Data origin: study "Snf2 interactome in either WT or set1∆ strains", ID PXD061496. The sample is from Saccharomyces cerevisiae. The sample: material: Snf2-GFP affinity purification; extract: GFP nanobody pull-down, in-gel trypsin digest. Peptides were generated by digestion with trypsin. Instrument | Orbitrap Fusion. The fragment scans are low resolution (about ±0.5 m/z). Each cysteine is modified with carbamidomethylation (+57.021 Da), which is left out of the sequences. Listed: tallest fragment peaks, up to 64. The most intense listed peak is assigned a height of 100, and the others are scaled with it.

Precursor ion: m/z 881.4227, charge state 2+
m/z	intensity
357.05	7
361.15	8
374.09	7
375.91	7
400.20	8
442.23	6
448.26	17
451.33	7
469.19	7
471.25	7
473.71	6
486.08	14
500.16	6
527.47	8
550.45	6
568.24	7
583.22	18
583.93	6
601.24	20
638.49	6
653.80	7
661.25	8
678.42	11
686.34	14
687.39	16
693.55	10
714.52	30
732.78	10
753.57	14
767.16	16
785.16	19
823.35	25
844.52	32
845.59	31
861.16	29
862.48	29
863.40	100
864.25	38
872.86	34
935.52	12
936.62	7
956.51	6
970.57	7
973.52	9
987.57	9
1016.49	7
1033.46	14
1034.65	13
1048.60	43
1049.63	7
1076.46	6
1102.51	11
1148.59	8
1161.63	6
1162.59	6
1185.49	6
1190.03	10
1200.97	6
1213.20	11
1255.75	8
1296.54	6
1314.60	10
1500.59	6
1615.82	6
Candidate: [+27.9949]-AEQEDIIEKTESVDK - 0.75
Neutral mass: 1760.831 Da
What each peak is:
357.05  b_3
361.15  y_3
448.26  y_4
469.19  b_4-NH3
486.08  b_4
583.22  b_5-H2O
601.24  b_5
661.25  y_6-NH3
678.42  y_6
686.34  a_6
714.52  b_6
872.86  prec-H2O 2+
935.52  y_8
936.62  y_8 isotope
956.51  b_8
1048.60  y_9
1049.63  y_9 isotope
1161.63  y_10
1185.49  b_10
1296.54  b_11-H2O
1314.60  b_11
1615.82  b_14